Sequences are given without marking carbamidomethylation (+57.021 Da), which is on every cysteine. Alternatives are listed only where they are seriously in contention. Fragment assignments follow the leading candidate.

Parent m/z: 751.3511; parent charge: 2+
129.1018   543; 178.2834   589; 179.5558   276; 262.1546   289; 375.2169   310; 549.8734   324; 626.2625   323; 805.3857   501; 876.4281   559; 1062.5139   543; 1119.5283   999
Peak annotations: y2 at 262.1546, y7 at 805.3857, y8 at 876.4281, y9 at 1062.5139, y10 at 1119.5283, b6 at 626.2625
ID: ASSHGWAASTFHSR (90%)
Mods: none
Molecular formula: C65H92N22O20
Calculated monoisotopic mass: 1500.6858 Da
Precursor error: +1.2 ppm
Bond coverage: 5 of 13
Order not fixed by the main ion series: A1-H4, A8-H12, S13-R14

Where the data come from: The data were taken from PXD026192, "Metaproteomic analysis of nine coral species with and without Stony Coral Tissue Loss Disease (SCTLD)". The proteins had been digested by trypsin. The data come from Orbitrap Fusion Lumos.